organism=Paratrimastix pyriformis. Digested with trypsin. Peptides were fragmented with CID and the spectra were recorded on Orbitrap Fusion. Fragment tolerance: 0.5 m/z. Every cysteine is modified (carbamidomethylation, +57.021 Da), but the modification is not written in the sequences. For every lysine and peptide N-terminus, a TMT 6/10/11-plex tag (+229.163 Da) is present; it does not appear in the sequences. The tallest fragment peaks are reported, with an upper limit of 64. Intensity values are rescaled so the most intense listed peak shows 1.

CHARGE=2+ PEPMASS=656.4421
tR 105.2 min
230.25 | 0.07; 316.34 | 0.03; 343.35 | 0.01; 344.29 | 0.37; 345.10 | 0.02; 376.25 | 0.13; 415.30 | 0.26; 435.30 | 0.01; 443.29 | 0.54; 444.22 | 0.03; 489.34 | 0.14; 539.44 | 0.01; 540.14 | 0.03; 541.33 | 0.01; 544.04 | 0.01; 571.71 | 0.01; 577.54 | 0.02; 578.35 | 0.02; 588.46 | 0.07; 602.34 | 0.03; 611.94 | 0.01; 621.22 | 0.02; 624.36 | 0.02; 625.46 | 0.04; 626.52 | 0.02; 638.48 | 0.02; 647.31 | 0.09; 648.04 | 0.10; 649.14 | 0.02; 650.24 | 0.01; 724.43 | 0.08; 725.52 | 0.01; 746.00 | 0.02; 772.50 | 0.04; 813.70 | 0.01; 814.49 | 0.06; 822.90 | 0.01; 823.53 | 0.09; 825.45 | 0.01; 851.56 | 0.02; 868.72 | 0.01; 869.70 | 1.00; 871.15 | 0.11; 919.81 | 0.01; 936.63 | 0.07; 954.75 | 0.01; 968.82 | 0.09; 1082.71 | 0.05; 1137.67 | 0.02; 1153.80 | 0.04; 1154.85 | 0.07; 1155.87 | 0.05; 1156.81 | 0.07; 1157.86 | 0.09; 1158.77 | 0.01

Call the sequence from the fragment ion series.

Given a precursor m/z of 656.4421 and a charge of 2+, the neutral mass equals 1310.870 Da.

In the y series, reading runs from the C-terminus and begins at water plus a proton (19.018):
y1 376.25: +357.23 = K(+229.16)
y2 489.34: +113.09 = L/I
y3 588.46: +99.12 = V
y5 772.50: +184.04 = a gap that could be A + L/I, or P + S
y6 869.70: +97.20 = P
y7 968.82: +99.12 = V
Going from the last y ion to the whole peptide (MH+): 343.06 = N with the terminal +229.16

Here is the b series, read from the N-terminus and starting from a proton (1.007):
b1 344.29: +343.28 = N with the terminal +229.16
b2 443.29: +99.00 = V
b? 724.43: +281.14 = a stretch of undetermined residues
b? 823.53: +99.10 = V
b? 936.63: +113.10 = L/I
Gap from the last b ion to MH+ - H2O: 357.24 = K(+229.16)

Combined: NVP[184.04]VLK. These steps give only the mass of each gap. L = Leu or Ile.

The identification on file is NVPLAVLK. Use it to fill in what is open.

184.04: LA, 184.121 by calculation
The whole peptide comes to 1310.869 Da, against 1310.870 measured.

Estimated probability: 99%
Marked peaks: a1 = 316.34 | b1 = 344.29 | y1 = 376.25 | a2 = 415.30 | b2 = 443.29 | b2 iso1 = 444.22 | y2 = 489.34 | y3 = 588.46 | a4 = 625.46 | parent-H2O²⁺ = 647.31 | b5 = 724.43 | b5 iso1 = 725.52 | y5 = 772.50 | b6 = 823.53 | y6 = 869.70 | b7 = 936.63 | y7 = 968.82